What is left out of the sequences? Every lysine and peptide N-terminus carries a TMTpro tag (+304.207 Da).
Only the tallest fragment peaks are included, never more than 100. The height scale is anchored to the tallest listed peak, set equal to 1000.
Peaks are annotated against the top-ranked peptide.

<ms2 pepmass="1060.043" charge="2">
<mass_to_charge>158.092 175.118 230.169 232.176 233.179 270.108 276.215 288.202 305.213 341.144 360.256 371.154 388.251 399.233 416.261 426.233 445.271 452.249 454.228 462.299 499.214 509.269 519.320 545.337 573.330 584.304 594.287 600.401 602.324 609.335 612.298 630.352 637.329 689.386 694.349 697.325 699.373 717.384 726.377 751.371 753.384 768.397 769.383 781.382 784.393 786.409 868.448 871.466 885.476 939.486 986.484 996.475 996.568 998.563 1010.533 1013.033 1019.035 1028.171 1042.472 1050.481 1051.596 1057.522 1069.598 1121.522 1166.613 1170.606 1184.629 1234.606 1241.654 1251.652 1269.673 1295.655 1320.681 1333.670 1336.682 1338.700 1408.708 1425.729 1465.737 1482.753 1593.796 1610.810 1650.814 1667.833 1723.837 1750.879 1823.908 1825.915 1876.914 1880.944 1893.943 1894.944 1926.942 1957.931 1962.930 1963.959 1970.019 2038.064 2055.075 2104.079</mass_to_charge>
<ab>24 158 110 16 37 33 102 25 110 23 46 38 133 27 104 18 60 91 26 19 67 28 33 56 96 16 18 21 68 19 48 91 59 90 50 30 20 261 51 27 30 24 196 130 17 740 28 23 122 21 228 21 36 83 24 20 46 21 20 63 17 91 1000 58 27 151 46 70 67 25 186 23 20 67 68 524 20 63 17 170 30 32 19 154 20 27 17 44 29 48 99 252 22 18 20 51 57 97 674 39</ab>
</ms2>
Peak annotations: y(1) 175.118, y(2) 288.202, y(3) 416.261, y(5) 602.324, y(7) 786.409, y(8) 885.476, y(9) 998.563, y(10) 1069.598, y(11) 1184.629, y(12) 1241.654, y(13) 1338.700, y(14) 1425.729, y(15) 1482.753, y(16) 1610.810, y(17) 1667.833, b(1) 452.249, b(2) 509.269, b(3) 637.329, b(4) 694.349, b(5) 781.382, b(8) 1050.481, b(9) 1121.522, b(10) 1234.606, b(11) 1333.670, y(1)-NH3 158.092, y(3)-NH3 399.233, y(7)-H2O 768.397, y(7)-NH3 769.383, y(8)-NH3 868.448, y(10)-H2O 1051.596, y(11)-H2O 1166.613, y(13)-H2O 1320.681, y(14)-NH3 1408.708, y(15)-NH3 1465.737, y(16)-NH3 1593.796, y(17)-NH3 1650.814, b(2)-CH4SO 445.271, b(3)-CH4SO 573.330, b(4)-CH4SO 630.352, b(5)-CH4SO 717.384, b(8)-CH4SO 986.484, b(9)-CH4SO 1057.522, b(10)-CH4SO 1170.606, b(11)-CH4SO 1269.673, b(17)-H2O 1926.942, a(3) 609.335, a(5) 753.384, internal PGD 270.108, internal PGDA 341.144, internal PSGE 371.154, internal PGDAL 454.228, internal PSGEQ 499.214, internal PSGEQL 612.298, tag ion 305.213
Leading candidate: M(+15.99)GQGSPGDALVPSGEQLR
Probability: 0.99
Mods: oxidation on M1
Backbone bonds with an ion: 15 of 17
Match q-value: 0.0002
Measured neutral mass: 2118.071 Da
Order taken from the database: P12-S13, G14-E15

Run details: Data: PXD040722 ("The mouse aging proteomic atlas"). Sample organism: Mus musculus. Recorded for this sample: strain: C57BL/6J; genotype: wild type; mixed in run: ages 6, 15, 24 and 30 months. Proteins were digested with trypsin. Mass spectrometer: Orbitrap Fusion Lumos.